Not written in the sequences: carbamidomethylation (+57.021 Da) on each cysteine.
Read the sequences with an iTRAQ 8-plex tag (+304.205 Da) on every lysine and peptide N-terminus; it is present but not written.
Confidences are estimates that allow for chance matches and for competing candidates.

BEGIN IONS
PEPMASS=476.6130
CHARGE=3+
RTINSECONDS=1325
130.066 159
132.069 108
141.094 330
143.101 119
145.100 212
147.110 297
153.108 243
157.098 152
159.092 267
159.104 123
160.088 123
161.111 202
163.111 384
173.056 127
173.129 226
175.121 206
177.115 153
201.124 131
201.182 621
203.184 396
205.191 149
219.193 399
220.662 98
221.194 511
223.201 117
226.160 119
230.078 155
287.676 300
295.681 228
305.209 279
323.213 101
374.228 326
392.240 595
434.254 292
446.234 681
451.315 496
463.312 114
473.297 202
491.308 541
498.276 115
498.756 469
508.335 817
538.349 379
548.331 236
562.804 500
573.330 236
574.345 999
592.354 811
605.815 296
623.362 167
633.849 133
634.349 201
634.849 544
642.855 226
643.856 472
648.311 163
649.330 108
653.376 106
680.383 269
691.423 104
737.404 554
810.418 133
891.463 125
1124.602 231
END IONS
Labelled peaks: y1++ (226.160), cleaved tag (305.209), b1+ (392.240), y1+ (451.315), a2+ (463.312), b2-H2O+ (473.297), b2+ (491.308), y2+ (508.335), b3-H2O+ (574.345), b3+ (592.354), y3+ (623.362), y4+ (680.383), b4+ (691.423), y5+ (737.404)
Plausible peptides:
1. SVTVGGDGK	firm, 99%
PTMs: only the fixed ones
Monoisotopic mass: 1426.8241 Da
Error: -4.9 ppm
Cleavages seen: 8 of 8
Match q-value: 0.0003
Measured neutral mass: 1426.817 Da
Residues whose order the peaks leave open: none

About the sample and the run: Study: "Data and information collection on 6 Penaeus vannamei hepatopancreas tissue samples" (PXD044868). Sample source (organism): Penaeus vannamei. Hepatopancreas protein extraction, iTRAQ labelling of pooled subgroups (3 per group), LC-MS/MS on a Q Exactive HF. Sample details: material: hepatopancreas; treatment: white spot syndrome virus infection; time: 12 h post infection. Protein cleavage by trypsin. The experiment used Q Exactive HF as its mass spectrometer.